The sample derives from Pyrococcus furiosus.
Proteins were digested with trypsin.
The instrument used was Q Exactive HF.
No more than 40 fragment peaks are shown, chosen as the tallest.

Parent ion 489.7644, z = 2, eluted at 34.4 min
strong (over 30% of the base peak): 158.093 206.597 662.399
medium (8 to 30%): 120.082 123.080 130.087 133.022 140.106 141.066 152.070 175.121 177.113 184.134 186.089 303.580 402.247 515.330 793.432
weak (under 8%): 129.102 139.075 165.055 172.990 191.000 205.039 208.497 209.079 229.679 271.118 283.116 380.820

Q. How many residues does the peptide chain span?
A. Its length is 9 residues.

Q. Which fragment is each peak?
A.
- y1 +R, 175.121
- y4 +VGA, 402.247
- y5 +L, 515.330
- y6 +F, 662.399
- y7 +M, 793.432
- b2 +NA, 186.089
- a2, 158.093
- imm F, 120.082

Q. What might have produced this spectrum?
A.
1. NAMFLVGAR: 99%

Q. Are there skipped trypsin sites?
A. Zero.

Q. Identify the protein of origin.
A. Isopentenyl-diphosphate delta-isomerase (fni, Q8U2H9), residues 328 to 336; the same sequence is also encoded elsewhere (other genes: 1).